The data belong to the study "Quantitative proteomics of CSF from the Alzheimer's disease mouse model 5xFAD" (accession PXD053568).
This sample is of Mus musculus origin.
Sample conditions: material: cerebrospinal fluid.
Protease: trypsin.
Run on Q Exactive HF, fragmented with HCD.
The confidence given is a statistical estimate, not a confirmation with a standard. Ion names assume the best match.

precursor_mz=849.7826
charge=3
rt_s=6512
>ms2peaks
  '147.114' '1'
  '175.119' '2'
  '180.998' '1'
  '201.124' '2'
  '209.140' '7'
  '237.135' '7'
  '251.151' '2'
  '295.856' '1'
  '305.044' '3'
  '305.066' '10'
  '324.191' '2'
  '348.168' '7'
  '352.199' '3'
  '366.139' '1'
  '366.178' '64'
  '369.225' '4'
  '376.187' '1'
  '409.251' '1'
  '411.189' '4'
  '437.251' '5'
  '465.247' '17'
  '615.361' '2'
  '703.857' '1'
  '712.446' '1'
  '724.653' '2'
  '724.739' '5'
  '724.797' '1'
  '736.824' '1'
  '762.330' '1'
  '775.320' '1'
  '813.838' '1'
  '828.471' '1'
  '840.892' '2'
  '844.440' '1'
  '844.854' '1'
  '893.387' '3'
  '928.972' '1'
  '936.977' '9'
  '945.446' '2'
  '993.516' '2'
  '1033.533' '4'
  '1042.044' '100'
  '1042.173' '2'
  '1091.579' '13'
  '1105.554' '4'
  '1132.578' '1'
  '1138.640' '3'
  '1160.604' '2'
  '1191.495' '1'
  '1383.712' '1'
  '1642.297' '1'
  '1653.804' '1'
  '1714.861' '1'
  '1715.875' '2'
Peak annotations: y1 +R (175.12); y3 +PP (369.23); y5 +FV (615.36); y7 +NV (828.47); y10 +PNV (1138.64); y12 +MN (1383.71); y17^2 (936.98); y18^2 +I (993.52); y19^2 +P (1042.04); y20^2 +V (1091.58); b3 +DLH (366.18); b4 +V (465.25); y3-NH3 (352.20); y19-NH3^2 (1033.53); b3-H2O (348.17); a2 (201.12); a4 (437.25); int. HV-CO (209.14); int. HV (237.14); int. LH (251.15)
Sequence: DLHVPIPAVAEMNPNVNVFVPPR and a sodium ion in place of a proton (+21.982 Da), position not fixed by the fragments (prob. 40%) / anything else (prob. 60%)
Observed mass: 2546.326 Da